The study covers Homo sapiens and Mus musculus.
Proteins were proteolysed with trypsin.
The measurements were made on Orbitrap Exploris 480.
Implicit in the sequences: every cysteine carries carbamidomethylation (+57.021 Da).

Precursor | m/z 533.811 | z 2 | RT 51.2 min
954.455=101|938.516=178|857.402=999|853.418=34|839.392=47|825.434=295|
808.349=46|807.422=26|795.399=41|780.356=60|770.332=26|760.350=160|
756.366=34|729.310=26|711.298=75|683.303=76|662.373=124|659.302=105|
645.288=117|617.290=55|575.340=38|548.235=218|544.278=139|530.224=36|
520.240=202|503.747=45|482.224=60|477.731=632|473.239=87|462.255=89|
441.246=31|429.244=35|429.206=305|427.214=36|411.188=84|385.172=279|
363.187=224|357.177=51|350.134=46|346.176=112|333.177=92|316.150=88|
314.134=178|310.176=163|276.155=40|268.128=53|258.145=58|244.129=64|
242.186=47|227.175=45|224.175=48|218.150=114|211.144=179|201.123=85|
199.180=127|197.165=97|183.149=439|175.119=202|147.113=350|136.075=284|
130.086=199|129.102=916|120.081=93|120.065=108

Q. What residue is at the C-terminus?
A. K, that is, lysine.

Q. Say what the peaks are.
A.
147.113	y1
276.155	y2
363.187	y3
462.255	y4
575.340	y5
662.373	y6
825.434	y7
938.516	y8
242.186	b2
129.102	y1-H2O
130.086	y1-NH3
258.145	y2-H2O
807.422	y7-H2O
224.175	b2-H2O
316.150	internal VSE
136.075	immonium Y

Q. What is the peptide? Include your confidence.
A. KLYSLVSEK
Confidence: secure, 99%
Alternatives: none

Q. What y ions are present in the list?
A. y1, y2, y3, y4, y5, y6, y7 and y8.

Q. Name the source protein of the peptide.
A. Intraflagellar transport protein 81 homolog (IFT81, Q8WYA0, Homo sapiens), residues 492 to 500.

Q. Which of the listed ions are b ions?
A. b2.

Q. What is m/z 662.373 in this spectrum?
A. m/z 662.373 represents y6, namely the last 6 residues (SLVSEK), charge 1+.